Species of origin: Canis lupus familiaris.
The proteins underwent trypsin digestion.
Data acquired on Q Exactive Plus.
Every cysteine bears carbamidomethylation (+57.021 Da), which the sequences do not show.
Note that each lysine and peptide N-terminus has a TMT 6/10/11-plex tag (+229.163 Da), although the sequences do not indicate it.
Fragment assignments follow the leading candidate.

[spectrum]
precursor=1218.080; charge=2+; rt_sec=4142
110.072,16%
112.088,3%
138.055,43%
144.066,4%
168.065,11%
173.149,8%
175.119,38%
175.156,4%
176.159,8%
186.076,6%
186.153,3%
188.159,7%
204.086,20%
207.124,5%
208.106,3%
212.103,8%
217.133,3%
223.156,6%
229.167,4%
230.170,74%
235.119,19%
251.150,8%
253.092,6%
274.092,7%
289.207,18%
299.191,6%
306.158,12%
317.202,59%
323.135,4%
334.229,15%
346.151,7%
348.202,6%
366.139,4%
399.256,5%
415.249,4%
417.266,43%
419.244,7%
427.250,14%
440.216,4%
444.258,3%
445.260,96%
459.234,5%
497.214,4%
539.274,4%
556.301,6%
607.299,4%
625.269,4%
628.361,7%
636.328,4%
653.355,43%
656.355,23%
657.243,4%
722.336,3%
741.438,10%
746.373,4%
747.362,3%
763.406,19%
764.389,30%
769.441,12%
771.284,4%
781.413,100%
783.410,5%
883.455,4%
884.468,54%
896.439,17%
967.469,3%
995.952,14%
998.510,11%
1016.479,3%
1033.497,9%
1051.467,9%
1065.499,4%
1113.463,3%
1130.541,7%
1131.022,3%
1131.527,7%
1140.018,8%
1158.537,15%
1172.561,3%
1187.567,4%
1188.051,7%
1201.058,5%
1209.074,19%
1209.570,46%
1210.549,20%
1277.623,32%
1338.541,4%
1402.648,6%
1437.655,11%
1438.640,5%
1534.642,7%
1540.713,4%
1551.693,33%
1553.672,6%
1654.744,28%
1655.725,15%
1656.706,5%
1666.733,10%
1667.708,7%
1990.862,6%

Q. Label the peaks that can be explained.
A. 110.07: H immonium, 112.09: R-17 immonium, 175.12: y1, 207.12: internal PH-28, 212.10: internal PN, 223.16: internal HL-28, 230.17: whole tag, 235.12: internal PH, 251.15: internal HL, 253.09: internal HD, 289.21: a1, 306.16: y2, 317.20: b1, 348.20: internal PHL, 417.27: a2, 419.24: y3, 427.25: b2-18, 440.22: internal PNLD, 445.26: b2, 497.21: internal PFHD, 539.27: y4-17, 556.30: y4, 625.27: internal PFHDQ, 628.36: a4, 636.33: y5-17, 653.36: y5, 656.36: b4, 764.39: y6-17, 769.44: b5, 781.41: y6, 884.47: b6, 896.44: y7, 995.95: y16^2+, 998.51: b7, 1016.48: y8-17, 1033.50: y8, 1051.47: y17-17^2+, 1065.50: b16^2+, 1130.54: a8, 1131.02: b17^2+, 1131.53: b17^2+ isotope, 1158.54: b8, 1209.07: precursor-18^2+, 1209.57: precursor-17^2+, 1277.62: y10, 1402.65: b10, 1437.66: y11, 1551.69: y12, 1654.74: b12, 1666.73: y13

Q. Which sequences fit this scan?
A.
* SQPNLDNCPFHDQPHLMR (confident)

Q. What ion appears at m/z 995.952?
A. Peak at m/z 995.952, assigned y16^2+: the last 16 residues (PNLDNCPFHDQPHLMR), charge 2+.